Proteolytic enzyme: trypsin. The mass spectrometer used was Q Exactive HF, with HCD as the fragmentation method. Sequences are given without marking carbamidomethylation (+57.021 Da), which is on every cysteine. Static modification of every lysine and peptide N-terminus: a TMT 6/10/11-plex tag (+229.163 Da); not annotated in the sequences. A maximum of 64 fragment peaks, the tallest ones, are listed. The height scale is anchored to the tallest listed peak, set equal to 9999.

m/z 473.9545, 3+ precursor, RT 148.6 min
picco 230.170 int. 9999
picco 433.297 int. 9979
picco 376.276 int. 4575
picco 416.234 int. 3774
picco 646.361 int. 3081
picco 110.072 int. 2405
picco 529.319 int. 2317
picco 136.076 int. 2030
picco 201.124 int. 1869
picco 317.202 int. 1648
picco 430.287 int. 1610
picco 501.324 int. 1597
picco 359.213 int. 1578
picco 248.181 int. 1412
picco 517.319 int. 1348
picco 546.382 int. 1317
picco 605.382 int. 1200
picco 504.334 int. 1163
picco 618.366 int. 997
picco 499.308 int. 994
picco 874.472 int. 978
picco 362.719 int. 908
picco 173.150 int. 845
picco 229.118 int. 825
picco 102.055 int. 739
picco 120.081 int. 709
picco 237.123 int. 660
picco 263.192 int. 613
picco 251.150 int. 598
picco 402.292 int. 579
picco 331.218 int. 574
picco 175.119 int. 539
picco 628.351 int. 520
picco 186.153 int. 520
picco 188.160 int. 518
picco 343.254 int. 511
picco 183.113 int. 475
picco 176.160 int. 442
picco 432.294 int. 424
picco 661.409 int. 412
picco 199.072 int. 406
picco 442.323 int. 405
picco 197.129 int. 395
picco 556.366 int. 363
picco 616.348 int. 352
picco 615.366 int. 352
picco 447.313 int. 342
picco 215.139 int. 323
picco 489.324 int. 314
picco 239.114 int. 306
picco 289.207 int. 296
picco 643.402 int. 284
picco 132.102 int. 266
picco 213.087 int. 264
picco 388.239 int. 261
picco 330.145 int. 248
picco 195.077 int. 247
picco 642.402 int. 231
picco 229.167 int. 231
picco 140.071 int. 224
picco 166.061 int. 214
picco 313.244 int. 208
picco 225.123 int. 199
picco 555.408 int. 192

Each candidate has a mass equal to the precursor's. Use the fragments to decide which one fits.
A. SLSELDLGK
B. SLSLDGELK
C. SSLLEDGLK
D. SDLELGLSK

A
Matching the b and y ions to the spectrum gives 9 for A, 4 for B, 6 for C and 2 for D.

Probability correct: 99%
What each peak is:
- imm(E), 102.055
- tag ion, 230.170
- a1, 289.207
- b1, 317.202
- y1, 376.276
- a2, 402.292
- b2, 430.287
- y2, 433.297
- a3, 489.324
- b3-H2O, 499.308
- b3, 517.319
- y3, 546.382
- a4, 618.366
- b4-H2O, 628.351
- y4-H2O, 643.402
- b4, 646.361
- y4, 661.409
- b6, 874.472